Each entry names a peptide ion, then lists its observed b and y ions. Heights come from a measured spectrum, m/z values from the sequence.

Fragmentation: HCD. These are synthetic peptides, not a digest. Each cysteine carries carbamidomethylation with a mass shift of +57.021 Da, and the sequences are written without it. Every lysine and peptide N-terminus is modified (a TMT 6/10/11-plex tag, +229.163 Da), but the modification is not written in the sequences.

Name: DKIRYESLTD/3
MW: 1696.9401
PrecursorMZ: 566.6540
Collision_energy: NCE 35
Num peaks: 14
134.045 36 y1
235.092 100 y2
345.197 21 b1
348.177 1 y3
351.731 8 b2++
408.273 8 b3++
486.324 13 b4++
567.855 2 b5++
632.377 24 b6++
675.893 65 b7++
677.382 16 y9++
732.435 48 b8++
782.959 11 b9++
996.500 2 y8

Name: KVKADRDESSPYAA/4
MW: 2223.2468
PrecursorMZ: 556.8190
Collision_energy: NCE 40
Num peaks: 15
161.092 34 y2
294.218 2 b1++
410.611 8 b5+++
462.645 3 b6+++
500.987 32 b7+++
544.001 17 b8+++
573.012 24 b9+++
602.023 100 b10+++
615.413 18 b5++
634.373 35 b11+++
688.728 29 b12+++
712.407 3 b13+++
750.977 4 b7++
859.014 2 b9++
902.530 7 b10++

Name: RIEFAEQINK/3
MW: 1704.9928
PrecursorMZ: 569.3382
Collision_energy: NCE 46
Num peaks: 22
193.639 21 b1++
250.181 3 b2++
314.703 73 b3++
366.234 1 y4++
376.276 47 y1
386.271 22 b1
388.237 21 b4++
423.755 23 b5++
488.277 33 b6++
490.319 100 y2
499.355 3 b2
552.306 17 b7++
603.403 28 y3
628.398 28 b3
731.461 11 y4
775.466 20 b4
846.503 14 b5
860.504 3 y5
931.541 5 y6
975.546 37 b6
1103.605 9 b7
1330.732 2 b9

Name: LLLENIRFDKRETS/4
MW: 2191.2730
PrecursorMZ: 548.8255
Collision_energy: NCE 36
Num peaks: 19
106.050 4 y1
207.098 3 y2
343.254 19 b1
425.253 100 y5++
456.338 40 b2
460.931 3 y9+++
482.767 3 y6++
492.241 1 y4
498.946 25 y10+++
541.350 7 b7++
556.301 15 y7++
567.687 5 b10+++
569.422 29 b3
617.349 10 y13+++
672.398 64 b9++
698.465 18 b4
747.915 2 y10++
812.508 7 b5
868.978 2 y12++

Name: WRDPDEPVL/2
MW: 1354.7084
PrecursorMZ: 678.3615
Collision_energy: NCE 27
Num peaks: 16
132.102 2 y1
231.170 5 y2
328.223 31 y3
416.250 2 b1
450.232 100 b5++
457.266 9 y4
514.754 73 b6++
563.280 32 b7++
572.351 2 b2
612.814 83 b8++
669.345 48 y6
687.378 51 b3
899.457 13 b5
940.473 1 y8
1028.500 12 b6
1224.621 1 b8